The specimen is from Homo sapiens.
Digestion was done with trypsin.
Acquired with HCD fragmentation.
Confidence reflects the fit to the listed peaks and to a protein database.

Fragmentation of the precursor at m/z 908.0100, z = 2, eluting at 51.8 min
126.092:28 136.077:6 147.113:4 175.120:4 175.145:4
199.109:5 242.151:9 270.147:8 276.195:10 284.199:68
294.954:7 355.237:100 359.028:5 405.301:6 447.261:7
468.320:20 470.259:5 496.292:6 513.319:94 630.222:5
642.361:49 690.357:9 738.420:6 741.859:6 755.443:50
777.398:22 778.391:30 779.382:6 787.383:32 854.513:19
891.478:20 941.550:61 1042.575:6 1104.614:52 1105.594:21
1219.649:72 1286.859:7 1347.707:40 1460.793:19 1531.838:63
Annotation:
- y1 +R, 175.120
- y4 +PQI, 513.319
- y5 +E, 642.361
- y6 +I, 755.443
- y7 +V, 854.513
- y8 +S, 941.550
- y9 +Y, 1104.614
- y10 +D, 1219.649
- y11 +Q, 1347.707
- y12 +L, 1460.793
- y13 +A, 1531.838
- b2 +[+42.0106]-IK, 284.199
- b3 +A, 355.237
- b4 +L, 468.320
- y4-NH3, 496.292
- y6-NH3, 738.420
- b9-H2O, 1042.575
- internal-LQ, 242.151
- imm(Y), 136.077
Candidate sequences: {"[+42.0106]-IKALQDYSVIEPQIR": "98%"}
Error: +6.4 ppm | Bond coverage: 11 of 14 | Protein match: Dynein axonemal assembly factor 11 (DNAAF11, Q86X45) | Protein positions: 156-170 | Residues whose order the peaks leave open: I1-K2, P12-I14